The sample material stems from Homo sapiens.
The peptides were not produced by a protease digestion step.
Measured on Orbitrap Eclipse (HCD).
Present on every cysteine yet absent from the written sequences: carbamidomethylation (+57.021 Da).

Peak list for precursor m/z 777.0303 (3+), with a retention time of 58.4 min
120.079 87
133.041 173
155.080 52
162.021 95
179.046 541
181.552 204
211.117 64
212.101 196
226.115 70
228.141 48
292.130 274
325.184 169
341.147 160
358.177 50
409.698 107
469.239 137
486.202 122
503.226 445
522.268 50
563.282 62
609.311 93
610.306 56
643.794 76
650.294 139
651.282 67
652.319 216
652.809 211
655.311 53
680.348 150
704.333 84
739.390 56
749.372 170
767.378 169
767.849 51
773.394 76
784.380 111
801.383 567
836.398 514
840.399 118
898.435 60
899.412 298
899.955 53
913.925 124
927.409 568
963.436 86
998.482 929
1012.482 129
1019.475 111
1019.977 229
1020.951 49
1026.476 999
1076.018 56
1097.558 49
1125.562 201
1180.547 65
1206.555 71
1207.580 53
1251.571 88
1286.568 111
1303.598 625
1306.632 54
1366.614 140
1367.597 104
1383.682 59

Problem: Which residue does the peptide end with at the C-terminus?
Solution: Cysteine, i.e. C.

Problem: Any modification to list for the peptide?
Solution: No, nothing to report.

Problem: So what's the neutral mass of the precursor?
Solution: It comes to 2328.069 Da, via (m/z − 1.00728) × 3.

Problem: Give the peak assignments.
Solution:
  179.046 y1+ +C
  292.130 y2+ +L
  503.226 y4+ +PN
  650.294 y5+ +F
  1206.555 y11+
  1303.598 y12+ +P
  228.141 b2+ +AR
  609.311 b5+ +FFS
  680.348 b6+ +A
  767.378 b7+ +S
  927.409 b8+ +C
  1026.476 b9+ +V
  1180.547 b11+ +PG
  1251.571 b12+ +A
  1366.614 b13+ +D
  840.399 b16++ +KGQ
  913.925 b17++ +F
  1019.475 b19++ +PN
  1076.018 b20++ +L
  486.202 y4-NH3+
  1286.568 y12-NH3+
  643.794 y12-NH3++
  211.117 b2-NH3+
  749.372 b7-H2O+
  767.849 b15-NH3++
  899.412 a8+
  998.482 a9+
  155.080 int(PG)
  212.101 int(PN)
  226.115 int(PGA)
  325.184 int(PNL)
  469.239 int(PGADK)
  120.079 Imm-F
  133.041 Imm-C(cam)
  1019.977 b19++ isotope

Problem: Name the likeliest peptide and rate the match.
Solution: ARFFSASCVPGADKGQFPNLC (0.99)

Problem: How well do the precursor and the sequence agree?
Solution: The theoretical value, m/z 777.0333, yields a relative error of -3.8 ppm.

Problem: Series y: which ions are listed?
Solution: y1, y2, y4, y5, y11 and y12.

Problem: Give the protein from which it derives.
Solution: Lactotransferrin (LTF, P02788), residues 169 to 189.

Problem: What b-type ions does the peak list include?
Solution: b2, b5, b6, b7, b8, b9, b11, b12, b13, b16, b17, b19 and b20.